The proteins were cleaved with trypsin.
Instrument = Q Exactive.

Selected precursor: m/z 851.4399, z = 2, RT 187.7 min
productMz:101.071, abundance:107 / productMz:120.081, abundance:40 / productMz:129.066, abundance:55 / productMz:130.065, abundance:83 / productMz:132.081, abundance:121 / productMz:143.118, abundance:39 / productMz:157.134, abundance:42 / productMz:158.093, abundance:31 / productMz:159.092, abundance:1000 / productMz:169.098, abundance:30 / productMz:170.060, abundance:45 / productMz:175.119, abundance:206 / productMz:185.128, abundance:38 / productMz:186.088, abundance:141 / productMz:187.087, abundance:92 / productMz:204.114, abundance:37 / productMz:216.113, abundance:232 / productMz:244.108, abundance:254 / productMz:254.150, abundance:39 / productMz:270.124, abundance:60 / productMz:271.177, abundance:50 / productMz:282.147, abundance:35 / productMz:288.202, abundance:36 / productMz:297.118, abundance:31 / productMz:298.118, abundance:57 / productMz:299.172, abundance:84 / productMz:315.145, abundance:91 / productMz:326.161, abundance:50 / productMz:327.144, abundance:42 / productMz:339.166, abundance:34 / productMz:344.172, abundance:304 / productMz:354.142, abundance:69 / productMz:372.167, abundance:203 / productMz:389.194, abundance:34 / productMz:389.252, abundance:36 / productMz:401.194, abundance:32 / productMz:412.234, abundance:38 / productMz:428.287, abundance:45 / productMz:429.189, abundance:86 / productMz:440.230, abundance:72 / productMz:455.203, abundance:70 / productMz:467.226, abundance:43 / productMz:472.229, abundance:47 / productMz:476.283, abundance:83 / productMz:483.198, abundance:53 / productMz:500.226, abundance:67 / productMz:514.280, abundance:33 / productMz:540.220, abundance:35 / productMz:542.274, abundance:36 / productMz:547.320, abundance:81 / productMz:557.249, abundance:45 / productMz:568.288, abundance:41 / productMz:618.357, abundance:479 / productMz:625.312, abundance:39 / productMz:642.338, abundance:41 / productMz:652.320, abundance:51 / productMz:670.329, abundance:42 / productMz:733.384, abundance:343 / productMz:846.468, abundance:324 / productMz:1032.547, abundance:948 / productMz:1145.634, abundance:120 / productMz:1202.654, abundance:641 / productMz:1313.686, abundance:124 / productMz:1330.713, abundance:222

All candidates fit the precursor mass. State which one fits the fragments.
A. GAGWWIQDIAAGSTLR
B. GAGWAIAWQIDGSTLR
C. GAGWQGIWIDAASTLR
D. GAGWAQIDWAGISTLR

Answer: C (GAGWQGIWIDAASTLR).

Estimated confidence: very strong, 99%
Matched peaks: 175.119: y1, 288.202: y2, 389.252: y3, 476.283: y4, 547.320: y5, 618.357: y6, 733.384: y7, 846.468: y8, 1032.547: y9, 1145.634: y10, 1202.654: y11, 1330.713: y12, 129.066: b2, 186.088: b3, 372.167: b4, 500.226: b5, 557.249: b6, 670.329: b7, 271.177: y2-17, 1313.686: y12-17, 483.198: b5-17, 540.220: b6-17, 652.320: b7-18, 101.071: a2, 158.093: a3, 344.172: a4, 472.229: a5, 642.338: a7, 216.113: internal GW-28, 244.108: internal GW, 299.172: internal QGI, 315.145: internal WQ, 429.189: internal GWQG, 159.092: immonium W